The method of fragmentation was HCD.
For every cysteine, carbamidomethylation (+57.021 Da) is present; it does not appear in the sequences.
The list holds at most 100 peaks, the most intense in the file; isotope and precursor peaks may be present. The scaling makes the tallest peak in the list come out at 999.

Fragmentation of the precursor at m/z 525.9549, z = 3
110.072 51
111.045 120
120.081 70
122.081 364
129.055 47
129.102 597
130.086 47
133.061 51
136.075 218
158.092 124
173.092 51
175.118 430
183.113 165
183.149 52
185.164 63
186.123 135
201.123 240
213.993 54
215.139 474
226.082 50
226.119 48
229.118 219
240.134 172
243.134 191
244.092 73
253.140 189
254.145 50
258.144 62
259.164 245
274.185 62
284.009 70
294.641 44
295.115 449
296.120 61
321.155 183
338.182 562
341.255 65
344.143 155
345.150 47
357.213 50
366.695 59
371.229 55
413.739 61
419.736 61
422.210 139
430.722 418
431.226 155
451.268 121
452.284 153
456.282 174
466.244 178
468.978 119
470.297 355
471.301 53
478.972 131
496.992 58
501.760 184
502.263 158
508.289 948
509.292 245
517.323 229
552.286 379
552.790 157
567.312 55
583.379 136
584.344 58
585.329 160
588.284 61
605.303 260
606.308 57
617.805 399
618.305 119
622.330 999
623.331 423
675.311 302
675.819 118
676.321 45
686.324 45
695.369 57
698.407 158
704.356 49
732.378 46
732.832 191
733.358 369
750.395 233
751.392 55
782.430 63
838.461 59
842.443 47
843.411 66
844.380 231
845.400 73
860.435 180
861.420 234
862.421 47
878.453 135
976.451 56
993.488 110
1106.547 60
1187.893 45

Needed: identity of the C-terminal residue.
Arginine (R).

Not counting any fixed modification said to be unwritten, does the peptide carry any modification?
No modifications to list.

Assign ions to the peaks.
y1 at 175.118; y2 at 338.182; y3 at 451.268; y4 at 508.289; y5 at 622.330; y6 at 750.395; y7 at 878.453; y8 at 993.488; y9 at 1106.547; b3(2+) at 186.123; b6 at 698.407; b7(2+) at 413.739; y1-NH3 at 158.092; y2-NH3 at 321.155; y5-NH3 at 605.303; y6-NH3 at 733.358; y7-NH3 at 861.420; y8-NH3 at 976.451; b2-NH3 at 226.119; internal-KVI at 341.255; internal-KVID at 456.282; immonium Y at 136.075; y4+i at 509.292; y5-NH3+i at 606.308; y5+i at 623.331; y6+i at 751.392; y7-NH3+i at 862.421

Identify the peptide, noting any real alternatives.
1. NKKVIDQQNGLYR | 90%

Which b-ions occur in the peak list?
b3, b6 and b7.

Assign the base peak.
Ion: y5. m/z: 622.330. Corresponds to the last 5 residues (NGLYR), charge 1+.

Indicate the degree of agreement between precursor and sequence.
The calculated m/z comes out at 525.9582, for an error of -6.3 ppm.